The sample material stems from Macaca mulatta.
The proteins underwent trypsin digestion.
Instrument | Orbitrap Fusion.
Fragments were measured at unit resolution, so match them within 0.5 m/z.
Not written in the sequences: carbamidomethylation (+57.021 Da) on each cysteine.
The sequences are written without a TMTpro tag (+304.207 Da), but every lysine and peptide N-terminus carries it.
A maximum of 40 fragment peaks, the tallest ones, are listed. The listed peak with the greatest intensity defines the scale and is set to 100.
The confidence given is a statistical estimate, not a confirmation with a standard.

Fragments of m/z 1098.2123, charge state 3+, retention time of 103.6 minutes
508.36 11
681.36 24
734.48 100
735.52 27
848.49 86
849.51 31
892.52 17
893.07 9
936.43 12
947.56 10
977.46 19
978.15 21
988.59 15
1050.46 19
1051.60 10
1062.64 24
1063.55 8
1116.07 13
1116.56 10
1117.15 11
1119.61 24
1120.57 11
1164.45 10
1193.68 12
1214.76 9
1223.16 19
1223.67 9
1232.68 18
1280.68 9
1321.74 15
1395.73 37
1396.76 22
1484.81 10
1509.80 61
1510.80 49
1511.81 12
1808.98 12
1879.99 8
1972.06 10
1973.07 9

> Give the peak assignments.
508.36 (y2 +GK); 734.48 (y4 +PE); 848.49 (y5 +N); 947.56 (y6 +V); 1062.64 (y7 +D); 1193.68 (y8 +M); 1321.74 (y9 +Q); 1484.81 (y10 +Y); 892.52 (y13^2+ +PTT); 681.36 (b3 +DTC); 988.59 (b6 +PPL); 1119.61 (b7 +M); 1232.68 (b8 +L); 1395.73 (b9 +Y); 1509.80 (b10 +N); 1808.98 (b13 +PTT); 1972.06 (b14 +Y); 1050.46 (b15^2+ +Q); 1116.07 (b16^2+ +M); 1223.16 (b18^2+ +DV); 1879.99 (y14-H2O); 977.46 (b14-H2O^2+); 735.52 (y4 isotope); 849.51 (y5 isotope); 1063.55 (y7 isotope); 1120.57 (b7 isotope); 1396.76 (b9 isotope); 1510.80 (b10 isotope); 1973.07 (b14 isotope)

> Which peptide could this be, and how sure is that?
DTCPPLMLYNPTTYQMDVNPEGK
Conf.: firm, 99%

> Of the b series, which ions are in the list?
b3, b6, b7, b8, b9, b10, b13, b14, b15, b16 and b18.

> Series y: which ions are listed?
y2, y4, y5, y6, y7, y8, y9, y10 and y13.

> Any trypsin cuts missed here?
No, none.

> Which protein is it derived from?
Epidermal growth factor receptor (EGFR, P55245), residues 262 to 284.